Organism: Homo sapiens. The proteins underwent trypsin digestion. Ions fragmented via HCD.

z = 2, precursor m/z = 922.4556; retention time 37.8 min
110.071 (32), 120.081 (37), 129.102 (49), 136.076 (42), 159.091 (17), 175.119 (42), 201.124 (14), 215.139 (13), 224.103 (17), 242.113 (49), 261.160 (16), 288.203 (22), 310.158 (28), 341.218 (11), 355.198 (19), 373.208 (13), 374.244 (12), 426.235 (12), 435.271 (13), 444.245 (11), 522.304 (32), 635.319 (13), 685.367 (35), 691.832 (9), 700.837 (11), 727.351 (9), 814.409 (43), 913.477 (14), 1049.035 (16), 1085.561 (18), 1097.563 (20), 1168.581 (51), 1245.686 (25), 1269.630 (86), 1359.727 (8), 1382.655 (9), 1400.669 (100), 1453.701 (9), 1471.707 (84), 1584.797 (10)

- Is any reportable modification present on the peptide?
  Yes, the peptide carries biotinylation on K8.

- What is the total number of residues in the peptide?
  Number of residues: 14.

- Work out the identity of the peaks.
  120.081 is imm F | 136.076 is imm Y | 175.119 is y1 | 215.139 is int(TL) | 242.113 is b3-H2O | 261.160 is int(FL) | 288.203 is y2 | 355.198 is b4-H2O | 373.208 is b4 | 426.235 is b5-H2O | 435.271 is y3 | 444.245 is b5 | 522.304 is y4 | 635.319 is y8^2+ | 685.367 is y5 | 691.832 is y9-H2O^2+ | 700.837 is y9^2+ | 727.351 is y10-H2O^2+ | 814.409 is y6 | 1168.581 is y7 | 1269.630 is y8 | 1382.655 is y9-H2O | 1400.669 is y9 | 1453.701 is y10-H2O | 1471.707 is y10 | 1584.797 is y11

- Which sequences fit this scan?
  ASTLAMTK[Biotin]EYSFLR [strong]

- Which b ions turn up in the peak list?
  b4 and b5.

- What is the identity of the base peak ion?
  The m/z 1400.669 peak is y9, meaning the last 9 residues (MTKEYSFLR), charge 1+.

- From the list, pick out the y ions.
  y1, y2, y3, y4, y5, y6, y7, y8, y9, y10 and y11.

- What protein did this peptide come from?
  Golgin subfamily A member 3 (GOLGA3, Q08378), residues 201 to 214.